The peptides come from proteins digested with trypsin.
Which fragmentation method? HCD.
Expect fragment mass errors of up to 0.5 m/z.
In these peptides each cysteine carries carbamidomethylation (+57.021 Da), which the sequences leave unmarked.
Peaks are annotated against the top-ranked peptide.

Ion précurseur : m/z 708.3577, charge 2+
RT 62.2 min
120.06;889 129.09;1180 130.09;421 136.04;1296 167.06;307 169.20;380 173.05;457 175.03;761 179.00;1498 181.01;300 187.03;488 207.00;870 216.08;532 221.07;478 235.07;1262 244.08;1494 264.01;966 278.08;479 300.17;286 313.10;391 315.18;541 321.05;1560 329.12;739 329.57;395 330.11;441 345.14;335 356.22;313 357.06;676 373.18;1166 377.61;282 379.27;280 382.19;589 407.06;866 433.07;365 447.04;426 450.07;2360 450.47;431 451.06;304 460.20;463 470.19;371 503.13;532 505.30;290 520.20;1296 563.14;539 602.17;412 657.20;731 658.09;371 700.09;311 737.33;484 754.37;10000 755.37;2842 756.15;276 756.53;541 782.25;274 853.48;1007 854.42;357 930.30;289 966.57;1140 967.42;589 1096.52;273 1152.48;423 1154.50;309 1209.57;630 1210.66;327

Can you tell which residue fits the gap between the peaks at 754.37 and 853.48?
Here the gap is 99.11, a match for valine (V) with its residue mass of 99.07.

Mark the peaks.
mz,ion
120.06,F immonium
136.04,Y immonium
175.03,y1
179.00,a1
207.00,b1
264.01,b2
321.05,b3
356.22,y3-NH3
373.18,y3
377.61,y6++
450.07,b4
503.13,y4-NH3
520.20,y4
563.14,b5
657.20,y5
658.09,y5 M+1
737.33,y6-NH3
754.37,y6
755.37,y6 M+1
853.48,y7
854.42,y7 M+1
966.57,y8
967.42,y8 M+1
1152.48,y10
1209.57,y11
1210.66,y11 M+1

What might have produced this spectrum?
(+43.01)-YGGELVPHFPTR
Certainty: 0.90
Alternative assignments: none

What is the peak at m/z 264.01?
The signal at m/z 264.01 is annotated b2: the first 2 residues (YG), charge 1+.

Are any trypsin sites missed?
Count: 0.

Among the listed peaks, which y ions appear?
y1, y3, y4, y5, y6, y7, y8, y10 and y11.

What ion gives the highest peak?
It is y6 at m/z 754.37: the last 6 residues (PHFPTR), charge 1+.